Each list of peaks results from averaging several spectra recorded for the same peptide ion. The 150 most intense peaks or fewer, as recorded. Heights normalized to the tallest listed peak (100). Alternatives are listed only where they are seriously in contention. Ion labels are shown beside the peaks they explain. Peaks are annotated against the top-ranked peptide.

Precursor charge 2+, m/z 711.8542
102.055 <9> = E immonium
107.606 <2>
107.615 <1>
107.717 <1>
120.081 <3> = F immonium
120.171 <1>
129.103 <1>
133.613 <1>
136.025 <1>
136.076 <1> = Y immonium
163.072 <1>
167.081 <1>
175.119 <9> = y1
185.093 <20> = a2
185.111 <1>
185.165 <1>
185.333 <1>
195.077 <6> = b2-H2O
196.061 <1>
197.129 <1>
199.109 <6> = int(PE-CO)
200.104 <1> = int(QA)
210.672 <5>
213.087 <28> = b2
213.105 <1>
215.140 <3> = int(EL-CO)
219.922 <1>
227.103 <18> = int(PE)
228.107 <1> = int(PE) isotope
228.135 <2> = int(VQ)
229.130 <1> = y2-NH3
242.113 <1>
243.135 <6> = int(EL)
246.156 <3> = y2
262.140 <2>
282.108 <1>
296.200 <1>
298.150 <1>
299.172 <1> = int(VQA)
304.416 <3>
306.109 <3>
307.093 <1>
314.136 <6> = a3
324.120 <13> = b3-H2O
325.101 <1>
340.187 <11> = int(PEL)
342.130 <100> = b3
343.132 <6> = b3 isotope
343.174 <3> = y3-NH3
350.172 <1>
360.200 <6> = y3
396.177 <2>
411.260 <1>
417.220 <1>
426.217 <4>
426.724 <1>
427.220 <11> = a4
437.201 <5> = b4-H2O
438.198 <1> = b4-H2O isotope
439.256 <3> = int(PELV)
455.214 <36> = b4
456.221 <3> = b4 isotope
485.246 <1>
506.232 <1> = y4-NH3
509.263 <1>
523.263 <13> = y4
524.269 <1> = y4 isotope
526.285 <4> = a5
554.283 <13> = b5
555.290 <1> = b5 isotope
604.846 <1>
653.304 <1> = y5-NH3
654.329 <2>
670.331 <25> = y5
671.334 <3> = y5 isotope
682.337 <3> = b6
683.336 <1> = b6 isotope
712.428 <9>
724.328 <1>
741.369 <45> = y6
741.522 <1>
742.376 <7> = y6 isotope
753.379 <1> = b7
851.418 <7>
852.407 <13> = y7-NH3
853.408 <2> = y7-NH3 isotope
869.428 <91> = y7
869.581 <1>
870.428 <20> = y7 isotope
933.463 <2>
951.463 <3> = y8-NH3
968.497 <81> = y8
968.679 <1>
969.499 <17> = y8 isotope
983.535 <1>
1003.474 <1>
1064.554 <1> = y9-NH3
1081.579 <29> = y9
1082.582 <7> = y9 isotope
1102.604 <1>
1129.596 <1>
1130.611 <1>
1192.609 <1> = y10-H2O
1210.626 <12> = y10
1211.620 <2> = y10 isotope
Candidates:
1. DPELVQAFYNAR (99%)
Molecular formula: C64H95N17O20
Matched intensity: 91%
Cleavages seen: 10 of 11
Protein: NAD-dependent protein deacylase (cobB, P75960)
Species: Escherichia coli

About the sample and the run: The sample comes from Escherichia coli. Dissociation method: HCD.